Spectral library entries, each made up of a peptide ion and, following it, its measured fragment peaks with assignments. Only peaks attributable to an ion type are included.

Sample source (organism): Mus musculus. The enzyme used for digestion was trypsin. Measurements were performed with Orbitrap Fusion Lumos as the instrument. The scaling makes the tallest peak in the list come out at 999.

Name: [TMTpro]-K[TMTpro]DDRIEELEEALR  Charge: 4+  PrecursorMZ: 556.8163
158.0923	97	y1-NH3
175.1189	487	y1
271.1765	72	y2-NH3
288.2030	95	y2
305.2144	235	whole tag
359.2402	221	y3
488.2827	138	y4
617.3249	149	y5
730.4088	188	y6
841.4420	67	y7-H2O
852.5438	209	b2
859.4509	198	y7
967.5702	84	b3
970.4907	74	y8-H2O
988.4933	202	y8
1101.5768	209	y9
1106.6451	164	b4-NH3
1240.6548	78	y10-NH3
1257.6779	449	y10
1372.7064	999	y11
1736.9670	189	b9
1838.0126	82	a10
1866.0098	391	b10
1937.0471	95	b11
2224.2412	973	precursor
Confidence in the match: very strong, 99%

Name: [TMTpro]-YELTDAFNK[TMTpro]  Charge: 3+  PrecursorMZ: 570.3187
120.0806	565	immonium F
136.0755	112	immonium Y
199.0710	29	internal-TD-H2O
217.0816	93	internal-TD
262.1183	24	internal-FN
305.2142	267	whole tag
440.2832	65	a1
451.3197	532	y1
468.2776	300	b1
565.3628	471	y2
597.3200	999	b2
682.4089	63	a3
695.4041	50	y3-NH3
710.4040	366	b3
712.4309	130	y3
783.4639	34	y4
793.4410	180	b4-H2O
811.4513	81	b4
908.4691	76	b5-H2O
926.4779	506	b5
997.5145	128	b6
Confidence in the match: very strong, 99%

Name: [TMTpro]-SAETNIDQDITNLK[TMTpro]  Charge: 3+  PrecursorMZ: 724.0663
201.1231	75	internal-ID-CO
216.0976	130	internal-TN
229.1178	51	internal-ID
244.0925	156	internal-DQ
305.2141	329	whole tag
359.1194	109	internal-DQD
392.2460	125	b1
451.3195	938	y1
463.2832	240	b2
564.3303	47	a3
564.4034	330	y2
592.3256	512	b3
661.4203	52	y3-NH3
675.3625	228	b4-H2O
678.4460	227	y3
693.3729	294	b4
761.4830	105	y4-H2O
762.4698	62	y4-NH3
779.4214	94	a5
779.4932	343	y4
789.4058	102	b5-H2O
790.3906	50	b5-NH3
807.4147	999	b5
892.5045	62	a6
920.4989	241	b6
1007.6060	48	y6
1035.5264	265	b7
1278.6106	166	b9
Confidence in the match: very strong, 99%

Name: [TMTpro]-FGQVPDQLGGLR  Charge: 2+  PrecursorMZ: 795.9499
120.0804	150	immonium F
158.0921	120	y1-NH3
175.1186	357	y1
228.1338	79	internal-LGG
271.1762	56	y2-NH3
305.2139	378	whole tag
328.1977	55	y3-NH3
341.1452	359	internal-PDQ
385.2188	133	y4-NH3
402.2450	98	y4
424.2876	186	a1
452.2826	406	b1
454.2298	53	internal-PDQL
509.3040	100	b2
515.3301	67	y5
609.3674	91	a3
626.3611	145	y6-NH3
637.3625	380	b3
643.3881	999	y6
736.4305	180	b4
741.3907	91	y7-NH3
838.4409	89	y8-NH3
855.4671	285	y8
954.5391	88	y9
1139.6149	150	y11
Confidence in the match: very strong, 99%

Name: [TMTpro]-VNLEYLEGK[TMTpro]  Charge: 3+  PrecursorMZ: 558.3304
136.0755	589	immonium Y
215.1388	61	internal-LE-CO
226.1635	34	y1²⁺
243.1337	72	internal-LE
249.1596	67	internal-YL-CO
254.6741	40	y2²⁺
277.1544	27	internal-YL
305.2143	150	whole tag
376.2878	44	a1
404.2828	153	b1
451.3199	264	y1
490.3306	23	a2
508.3412	522	y2
518.3255	385	b2
603.4146	83	a3
619.3735	81	y3-H2O
631.4096	353	b3
637.3837	361	y3
732.4573	112	y4-H2O
743.4259	23	b4-NH3
750.4675	94	y4
760.4518	999	b4
895.5200	79	y5-H2O
913.5312	35	y5
923.5144	282	b5
Confidence in the match: very strong, 99%